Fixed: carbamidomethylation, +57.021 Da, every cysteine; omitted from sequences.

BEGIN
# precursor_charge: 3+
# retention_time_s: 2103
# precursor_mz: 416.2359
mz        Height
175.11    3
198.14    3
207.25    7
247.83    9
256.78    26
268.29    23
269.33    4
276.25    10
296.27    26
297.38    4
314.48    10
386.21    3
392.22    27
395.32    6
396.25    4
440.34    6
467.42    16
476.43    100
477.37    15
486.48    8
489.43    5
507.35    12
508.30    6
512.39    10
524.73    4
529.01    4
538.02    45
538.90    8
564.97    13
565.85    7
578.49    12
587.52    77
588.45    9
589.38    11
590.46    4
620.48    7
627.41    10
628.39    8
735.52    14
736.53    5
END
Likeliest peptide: RILEDLGFQR
Confidence: probable, 90%
Modified residues: none
Calculated monoisotopic mass: 1245.6830 Da
Precursor mass error: +2.3 ppm
Intensity explained: 17%
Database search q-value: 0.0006
Marked peaks: 175.11 y1, 256.78 b4++, 314.48 b5++, 507.35 y4, 512.39 b4, 620.48 y5, 627.41 b5, 735.52 y6, 736.53 y6 iso1

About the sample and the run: The biological source of the sample is Mus musculus. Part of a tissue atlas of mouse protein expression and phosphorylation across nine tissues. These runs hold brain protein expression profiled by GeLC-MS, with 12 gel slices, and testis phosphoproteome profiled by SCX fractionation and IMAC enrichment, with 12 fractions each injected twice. The sample: run type: fraction series; material: brain; extract: whole proteome, in-gel tryptic digest; fraction: 7. Proteins were subjected to digestion with trypsin. Peptides were fragmented with CID and the spectra were recorded on LTQ Orbitrap. Fragment masses are of low resolution, good to about 0.5 m/z.